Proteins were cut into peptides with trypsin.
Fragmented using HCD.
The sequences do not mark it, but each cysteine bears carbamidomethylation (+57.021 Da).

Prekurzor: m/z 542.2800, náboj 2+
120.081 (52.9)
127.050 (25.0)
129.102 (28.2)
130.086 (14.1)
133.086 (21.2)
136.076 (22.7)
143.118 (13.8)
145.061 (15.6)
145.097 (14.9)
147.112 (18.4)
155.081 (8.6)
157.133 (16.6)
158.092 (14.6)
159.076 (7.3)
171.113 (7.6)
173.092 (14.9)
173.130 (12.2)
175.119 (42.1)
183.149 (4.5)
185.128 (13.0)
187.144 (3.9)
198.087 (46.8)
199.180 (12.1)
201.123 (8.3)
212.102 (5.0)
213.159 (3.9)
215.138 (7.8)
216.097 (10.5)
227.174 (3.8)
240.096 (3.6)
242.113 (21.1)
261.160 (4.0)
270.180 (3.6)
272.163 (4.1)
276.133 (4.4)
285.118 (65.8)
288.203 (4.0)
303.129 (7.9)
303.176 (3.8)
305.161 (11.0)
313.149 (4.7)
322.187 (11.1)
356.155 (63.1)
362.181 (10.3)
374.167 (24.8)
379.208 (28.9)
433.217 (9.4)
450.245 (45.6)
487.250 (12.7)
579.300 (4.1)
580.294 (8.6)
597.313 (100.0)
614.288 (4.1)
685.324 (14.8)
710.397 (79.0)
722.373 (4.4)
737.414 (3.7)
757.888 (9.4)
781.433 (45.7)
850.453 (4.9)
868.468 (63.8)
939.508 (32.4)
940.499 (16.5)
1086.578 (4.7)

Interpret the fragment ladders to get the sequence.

Precursor neutral mass is 1082.545 Da (m/z 542.2800, charge state 2+).

For the y series, read from the C-terminus and start from water plus a proton (19.018):
y1 175.119: +156.101 = R
y2 322.187: +147.068 = F
y3 379.208: +57.021 = G
y4 450.245: +71.037 = A
y5 597.313: +147.068 = F
y6 710.397: +113.084 = L/I
y7 781.433: +71.036 = A
y8 868.468: +87.035 = S
y9 939.508: +71.040 = A
From the last y ion up to MH+: 144.04 = tentatively G + S, order unknown

b series from the N-terminal end, starting value H+ (1.007):
b(n) 145.061: +144.054 = tentatively G + S, order unknown
b(n) 216.097: +71.036 = A
b(n) 303.129: +87.032 = S
b(n) 374.167: +71.038 = A
b(n) 487.250: +113.083 = L/I

Combined: [144.054]ASALFAGFR. These steps give only the mass of each gap. I and L are not distinguished.

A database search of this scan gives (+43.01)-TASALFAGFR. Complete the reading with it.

- (+43.01)-T: calculated 144.053, observed 144.054
The peptide's calculated mass is 1082.551 Da.

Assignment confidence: 0.99
Assignments: 597.313 (y5), 710.397 (y6), 285.118 (b3-H2O), 868.468 (y8), 356.155 (b4-H2O), 120.081 (imm F), 198.087 (b2-H2O), 781.433 (y7), 450.245 (y4), 175.119 (y1), 939.508 (y9), 379.208 (y3), 374.167 (b4), 157.133 (internal AL-CO), 145.061 (b1), 158.092 (y1-NH3), 185.128 (internal AL), 487.250 (b5), 322.187 (y2), 305.161 (y2-NH3), 216.097 (b2), 362.181 (y3-NH3), 433.217 (y4-NH3), 303.129 (b3), 159.076 (internal AS), 850.453 (y8-H2O), 276.133 (internal FAG), 261.160 (internal LF)